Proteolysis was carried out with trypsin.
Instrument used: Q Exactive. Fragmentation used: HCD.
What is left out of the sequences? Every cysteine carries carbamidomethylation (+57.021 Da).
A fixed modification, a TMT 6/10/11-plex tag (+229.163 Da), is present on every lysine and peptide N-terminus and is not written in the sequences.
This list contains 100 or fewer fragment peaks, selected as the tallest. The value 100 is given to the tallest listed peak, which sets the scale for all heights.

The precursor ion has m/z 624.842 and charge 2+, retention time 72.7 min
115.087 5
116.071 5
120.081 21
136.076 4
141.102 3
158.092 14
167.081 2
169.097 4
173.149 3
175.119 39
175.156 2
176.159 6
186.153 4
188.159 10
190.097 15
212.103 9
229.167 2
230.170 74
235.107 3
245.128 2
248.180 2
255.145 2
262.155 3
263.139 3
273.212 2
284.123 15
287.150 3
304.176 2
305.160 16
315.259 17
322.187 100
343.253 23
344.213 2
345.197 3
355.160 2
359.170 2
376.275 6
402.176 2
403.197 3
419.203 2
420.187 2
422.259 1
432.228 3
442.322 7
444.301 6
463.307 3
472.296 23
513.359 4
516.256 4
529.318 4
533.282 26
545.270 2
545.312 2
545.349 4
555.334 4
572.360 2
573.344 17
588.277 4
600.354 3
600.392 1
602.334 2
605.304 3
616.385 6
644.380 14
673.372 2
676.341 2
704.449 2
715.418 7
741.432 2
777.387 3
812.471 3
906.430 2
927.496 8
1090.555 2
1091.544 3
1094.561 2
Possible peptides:
* LETAPADFR | near certain
Modified residues: only the fixed ones
Formula: C53[13C]4H90N13[15N]O17
Monoisotopic mass: 1247.6713 Da
Fragment annotation:
y1: 175.119
y2: 322.187
y5: 605.304
y6: 676.341
y7: 777.387
y8: 906.430
b1: 343.253
b2: 472.296
b3: 573.344
b4: 644.380
b5: 741.432
b6: 812.471
b7: 927.496
y1-NH3: 158.092
y2-H2O: 304.176
y2-NH3: 305.160
y3-H2O: 419.203
y3-NH3: 420.187
y5-NH3: 588.277
b3-H2O: 555.334
a1: 315.259
a2: 444.301
a3: 545.349
a4: 616.385
AP-CO internal: 141.102
AP internal: 169.097
PAD internal: 284.123
APAD internal: 355.160
immonium F: 120.081
tag ion: 230.170